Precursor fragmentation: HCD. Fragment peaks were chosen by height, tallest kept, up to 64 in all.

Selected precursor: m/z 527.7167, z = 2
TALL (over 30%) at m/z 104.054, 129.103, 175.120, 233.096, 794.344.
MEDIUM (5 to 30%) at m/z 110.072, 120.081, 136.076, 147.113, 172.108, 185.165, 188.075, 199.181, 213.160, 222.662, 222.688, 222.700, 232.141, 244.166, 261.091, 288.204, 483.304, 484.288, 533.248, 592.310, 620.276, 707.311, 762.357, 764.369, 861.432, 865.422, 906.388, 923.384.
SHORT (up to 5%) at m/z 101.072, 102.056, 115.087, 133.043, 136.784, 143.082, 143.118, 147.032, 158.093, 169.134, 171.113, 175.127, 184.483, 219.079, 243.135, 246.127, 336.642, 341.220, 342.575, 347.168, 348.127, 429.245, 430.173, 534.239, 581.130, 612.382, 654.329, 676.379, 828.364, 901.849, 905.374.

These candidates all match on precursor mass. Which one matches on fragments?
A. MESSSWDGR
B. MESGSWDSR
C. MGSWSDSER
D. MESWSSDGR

Answer: A
Number of matched b and y ions: 10 for A, 6 for B, 2 for C and 8 for D.

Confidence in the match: 99%
Fragment matches: Imm-E 102.056, Imm-M 104.054, y1-NH3 158.093, y1 175.120, y2 232.141, a2 233.096, b2 261.091, y3 347.168, b3 348.127, y4 533.248, y5 620.276, y6 707.311, y7 794.344, y8-H2O 905.374, y8 923.384